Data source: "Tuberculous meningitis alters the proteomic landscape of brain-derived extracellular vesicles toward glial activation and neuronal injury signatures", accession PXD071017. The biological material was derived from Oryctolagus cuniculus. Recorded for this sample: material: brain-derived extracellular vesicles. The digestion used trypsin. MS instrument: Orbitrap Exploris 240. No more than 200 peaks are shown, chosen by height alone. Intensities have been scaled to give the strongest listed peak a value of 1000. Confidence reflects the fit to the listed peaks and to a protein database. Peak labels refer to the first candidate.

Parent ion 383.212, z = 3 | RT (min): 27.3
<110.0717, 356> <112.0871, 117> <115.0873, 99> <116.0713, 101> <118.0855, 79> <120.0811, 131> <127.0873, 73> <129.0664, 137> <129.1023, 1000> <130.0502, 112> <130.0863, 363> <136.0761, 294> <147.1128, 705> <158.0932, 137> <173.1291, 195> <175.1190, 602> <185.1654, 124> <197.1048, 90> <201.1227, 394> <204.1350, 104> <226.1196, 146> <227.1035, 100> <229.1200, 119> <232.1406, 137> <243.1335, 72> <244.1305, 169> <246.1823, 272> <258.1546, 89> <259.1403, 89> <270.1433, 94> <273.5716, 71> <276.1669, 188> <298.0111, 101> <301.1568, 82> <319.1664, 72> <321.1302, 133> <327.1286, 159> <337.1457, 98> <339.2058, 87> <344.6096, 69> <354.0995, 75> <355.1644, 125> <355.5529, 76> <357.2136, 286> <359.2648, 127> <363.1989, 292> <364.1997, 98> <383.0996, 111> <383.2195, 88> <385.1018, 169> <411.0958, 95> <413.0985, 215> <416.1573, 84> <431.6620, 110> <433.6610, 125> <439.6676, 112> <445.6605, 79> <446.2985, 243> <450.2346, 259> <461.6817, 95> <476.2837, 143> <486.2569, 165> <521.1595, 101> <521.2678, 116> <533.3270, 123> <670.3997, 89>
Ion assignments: 129.1023 y(1)-H2O, 130.0863 y(1)-NH3, 147.1128 y(1), 226.1196 b(2)-H2O, 227.1035 b(2)-NH3, 244.1305 b(2), 246.1823 y(2), 339.2058 b(3)-H2O, 357.2136 b(3), 359.2648 y(3), 446.2985 y(4), 486.2569 b(4), 533.3270 y(5)
Likeliest peptide: KDIEESSLVK [99%]
Monoisotopic mass: 1146.6132 Da
Share of listed intensity explained: 34%
Bonds covered: 8 of 9
Stretches of unproven order: K1-D2